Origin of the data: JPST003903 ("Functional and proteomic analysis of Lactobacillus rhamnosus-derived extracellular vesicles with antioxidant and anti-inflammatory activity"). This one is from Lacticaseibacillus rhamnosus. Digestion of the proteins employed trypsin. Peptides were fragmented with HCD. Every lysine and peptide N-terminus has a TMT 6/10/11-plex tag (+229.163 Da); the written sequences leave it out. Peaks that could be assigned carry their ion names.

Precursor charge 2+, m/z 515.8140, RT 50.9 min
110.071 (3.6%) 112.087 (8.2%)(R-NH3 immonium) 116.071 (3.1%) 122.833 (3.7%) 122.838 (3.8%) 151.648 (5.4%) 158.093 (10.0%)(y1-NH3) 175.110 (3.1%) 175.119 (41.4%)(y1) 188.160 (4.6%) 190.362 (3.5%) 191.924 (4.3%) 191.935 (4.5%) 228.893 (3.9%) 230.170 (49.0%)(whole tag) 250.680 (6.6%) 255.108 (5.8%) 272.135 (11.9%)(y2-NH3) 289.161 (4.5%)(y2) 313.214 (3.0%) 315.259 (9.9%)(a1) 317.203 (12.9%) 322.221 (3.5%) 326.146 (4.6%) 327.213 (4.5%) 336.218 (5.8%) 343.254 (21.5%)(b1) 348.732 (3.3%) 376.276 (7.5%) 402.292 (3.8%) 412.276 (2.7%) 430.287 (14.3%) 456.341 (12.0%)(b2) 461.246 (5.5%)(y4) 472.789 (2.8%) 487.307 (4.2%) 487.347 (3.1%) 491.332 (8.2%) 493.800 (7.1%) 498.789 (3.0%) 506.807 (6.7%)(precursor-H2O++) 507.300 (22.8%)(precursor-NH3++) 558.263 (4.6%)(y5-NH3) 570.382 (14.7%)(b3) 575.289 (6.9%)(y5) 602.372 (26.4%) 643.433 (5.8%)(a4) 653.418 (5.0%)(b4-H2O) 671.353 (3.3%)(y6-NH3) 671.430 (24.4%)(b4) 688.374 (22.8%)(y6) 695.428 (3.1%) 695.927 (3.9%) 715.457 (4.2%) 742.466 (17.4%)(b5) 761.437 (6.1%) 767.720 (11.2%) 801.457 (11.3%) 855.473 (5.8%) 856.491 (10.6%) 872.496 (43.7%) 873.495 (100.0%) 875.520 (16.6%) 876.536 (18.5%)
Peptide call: LLNTANR
Probability: 99%
Theoretical neutral mass: 1029.6134 Da
Precursor error: +0.1 ppm
Share of listed intensity explained: 43%
Backbone bonds with an ion: 6 of 6
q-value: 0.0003
Residues the ladder does not order: none